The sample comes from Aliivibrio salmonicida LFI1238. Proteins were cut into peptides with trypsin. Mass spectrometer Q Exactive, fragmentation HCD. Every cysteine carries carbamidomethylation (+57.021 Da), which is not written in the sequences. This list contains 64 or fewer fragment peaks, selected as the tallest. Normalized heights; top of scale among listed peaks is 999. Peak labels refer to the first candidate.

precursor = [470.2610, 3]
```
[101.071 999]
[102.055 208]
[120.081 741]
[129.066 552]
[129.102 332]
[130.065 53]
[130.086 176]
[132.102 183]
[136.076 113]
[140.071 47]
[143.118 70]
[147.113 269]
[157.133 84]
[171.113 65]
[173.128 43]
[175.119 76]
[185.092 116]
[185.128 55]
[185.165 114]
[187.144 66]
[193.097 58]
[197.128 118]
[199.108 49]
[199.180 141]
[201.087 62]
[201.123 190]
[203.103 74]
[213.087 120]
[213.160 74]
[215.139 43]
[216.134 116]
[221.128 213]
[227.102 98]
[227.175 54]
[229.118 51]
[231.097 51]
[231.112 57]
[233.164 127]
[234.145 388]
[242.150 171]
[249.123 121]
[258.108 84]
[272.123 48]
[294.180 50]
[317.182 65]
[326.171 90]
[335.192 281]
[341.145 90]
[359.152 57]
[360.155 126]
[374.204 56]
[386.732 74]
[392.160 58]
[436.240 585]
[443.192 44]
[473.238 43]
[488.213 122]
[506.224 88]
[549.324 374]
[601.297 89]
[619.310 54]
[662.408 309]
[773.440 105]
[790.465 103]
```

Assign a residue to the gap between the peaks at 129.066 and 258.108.
Gap 129.042: glutamate (E), residue mass 129.043.

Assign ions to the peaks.
101.071 a2; 120.081 Imm-F; 436.240 y4; 129.066 b2; 234.145 y2; 549.324 y5; 129.102 y1-H2O; 662.408 y6; 335.192 y3; 147.113 y1; 221.128 internal TF-CO; 102.055 Imm-E; 130.086 y1-NH3; 242.150 internal LQ; 199.180 internal LI-CO; 488.213 b5-H2O; 249.123 internal TF; 213.087 internal ET-H2O; 197.128 internal IT-H2O; 185.092 internal TT-H2O; 216.134 y2-H2O; 773.440 y7-NH3; 790.465 y7; 341.145 b4-H2O; 601.297 b6-H2O; 506.224 b5; 258.108 b3; 386.732 y7-H2O^2+; 203.103 internal TT; 187.144 internal IT-CO; 317.182 y3-H2O; 201.087 internal AE; 359.152 b4; 231.112 internal TF-H2O; 619.310 b6; 227.175 internal LI; 231.097 internal ET; 215.139 internal IT

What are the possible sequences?
GAETFLQLITTSK, probability 0.99